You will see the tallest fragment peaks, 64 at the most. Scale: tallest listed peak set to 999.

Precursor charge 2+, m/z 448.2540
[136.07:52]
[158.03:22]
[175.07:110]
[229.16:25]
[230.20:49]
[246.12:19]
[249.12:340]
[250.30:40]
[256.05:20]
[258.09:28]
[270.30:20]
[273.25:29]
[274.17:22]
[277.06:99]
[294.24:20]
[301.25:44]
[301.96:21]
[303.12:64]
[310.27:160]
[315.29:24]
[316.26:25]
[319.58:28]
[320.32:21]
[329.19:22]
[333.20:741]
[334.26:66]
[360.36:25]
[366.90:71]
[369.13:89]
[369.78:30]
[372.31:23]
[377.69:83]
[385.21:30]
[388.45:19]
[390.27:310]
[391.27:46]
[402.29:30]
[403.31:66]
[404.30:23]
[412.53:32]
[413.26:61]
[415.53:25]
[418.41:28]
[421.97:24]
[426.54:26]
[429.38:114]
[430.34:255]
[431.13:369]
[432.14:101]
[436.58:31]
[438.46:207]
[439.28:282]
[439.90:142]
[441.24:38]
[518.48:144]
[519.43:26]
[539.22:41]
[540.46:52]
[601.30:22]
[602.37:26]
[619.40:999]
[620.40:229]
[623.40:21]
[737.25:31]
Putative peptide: YITKSGAR
Est. probability: 0.99
Mods: none
Elemental formula: C39H66N12O12
Source protein: Glucose-6-phosphate isomerase (Gpi, P06745)
Location: 363-370
Neutral mass: 894.493 Da
Residues the ladder does not order: Y1-I2
Identified fragments:
175.07,y1
229.16,y2-NH3
246.12,y2
249.12,a2
277.06,b2
303.12,y3
310.27,y6²⁺
390.27,y4
391.27,y4+i
439.28,prec-H2O²⁺
518.48,y5
519.43,y5+i
601.30,y6-H2O
602.37,y6-NH3
619.40,y6
620.40,y6+i

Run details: Organism of origin: Mus musculus. Sample conditions: run type: fraction series; material: bone marrow-derived macrophage conditioned medium; medium: serum-free medium; time: 24 hours culture; extract: SDS-PAGE gel slices, in-gel trypsin digest. The digesting enzyme was trypsin. The mass spectrometer used for acquisition was LTQ Orbitrap. The fragment scans are low resolution (about ±0.5 m/z).